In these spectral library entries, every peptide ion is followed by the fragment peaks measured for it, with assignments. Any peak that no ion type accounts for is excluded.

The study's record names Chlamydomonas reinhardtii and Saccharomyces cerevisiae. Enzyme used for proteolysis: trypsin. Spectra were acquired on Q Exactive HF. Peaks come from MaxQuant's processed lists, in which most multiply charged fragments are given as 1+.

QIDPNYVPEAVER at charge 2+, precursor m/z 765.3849
136.0758 Th / 1959 imm(Y)
171.1139 Th / 319 internal-AV
175.1196 Th / 1476 y1
197.1289 Th / 1702 internal-VP
212.1034 Th / 1735 internal-PN
214.1555 Th / 2245 a2
224.1384 Th / 652 b2-H2O
225.1230 Th / 1028 b2-NH3
242.1518 Th / 670 b2
327.1294 Th / 495 internal-DPN
339.1672 Th / 2329 b3-H2O
340.1509 Th / 712 b3-NH3
357.1770 Th / 574 b3
375.1671 Th / 1785 internal-PNY
474.2731 Th / 796 y4
490.1916 Th / 538 internal-DPNY
551.2526 Th / 683 b5-NH3
683.3288 Th / 451 y6-NH3
700.3625 Th / 10000 y6
714.3081 Th / 1191 b6-NH3
799.4297 Th / 3164 y7
812.3973 Th / 403 b7-H2O
962.4943 Th / 1405 y8
1076.5330 Th / 723 y9
1156.5594 Th / 281 y10-NH3
1173.5903 Th / 7549 y10
1288.6154 Th / 2173 y11
P(correct): 99%

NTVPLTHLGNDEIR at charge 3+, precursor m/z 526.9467
110.0717 Th / 2984 imm(H)
173.1287 Th / 1607 internal-TV-CO
175.1195 Th / 4268 y1
183.1138 Th / 1130 internal-TV-H2O
183.1496 Th / 2404 internal-PL-CO
188.1030 Th / 2676 a2
197.1284 Th / 1122 internal-VP
198.0877 Th / 3113 b2-H2O
201.1236 Th / 1649 internal-TV
211.1437 Th / 1400 internal-PL
215.1394 Th / 2424 internal-LT
216.0986 Th / 4392 b2
217.0837 Th / 813 internal-DE-CO
239.1146 Th / 1175 internal-TH
245.0782 Th / 1120 internal-DE
271.1748 Th / 1034 y2-NH3
288.2028 Th / 2686 y2
297.1558 Th / 2039 b3-H2O
312.1916 Th / 946 internal-PLT
315.1667 Th / 1004 b3
417.2453 Th / 1297 y3
449.2514 Th / 1034 internal-PLTH
562.3376 Th / 736 internal-PLTHL
623.8332 Th / 796 y11-H2O²⁺
703.3369 Th / 8399 y6
816.4207 Th / 5974 y7
953.4816 Th / 6555 y8
1054.5273 Th / 6866 y9
1167.6154 Th / 964 y10
1264.6641 Th / 10000 y11
1363.7349 Th / 1367 y12
P(correct): 99%

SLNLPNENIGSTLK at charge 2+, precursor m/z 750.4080
129.1023 Th / 1715 y1-H2O
130.0868 Th / 401 y1-NH3
147.1131 Th / 974 y1
173.1285 Th / 2629 a2
183.1137 Th / 352 b2-H2O
200.1398 Th / 1516 internal-LN-CO
201.1237 Th / 2559 b2
212.1049 Th / 367 internal-PN
215.1396 Th / 392 internal-TL
228.1344 Th / 880 internal-LN
297.1573 Th / 300 b3-H2O
315.1664 Th / 4768 b3
400.2559 Th / 363 a4
428.2532 Th / 242 b4
455.1886 Th / 319 internal-PNEN
505.2961 Th / 1110 y5
568.2700 Th / 362 internal-PNENI
618.3860 Th / 406 y6
732.4312 Th / 374 y7
861.4645 Th / 338 y8
975.5001 Th / 1780 y9
1054.5597 Th / 285 y10-H2O
1055.5409 Th / 320 y10-NH3
1072.5631 Th / 10000 y10
1185.6399 Th / 352 y11
1299.6960 Th / 291 y12
P(correct): 99%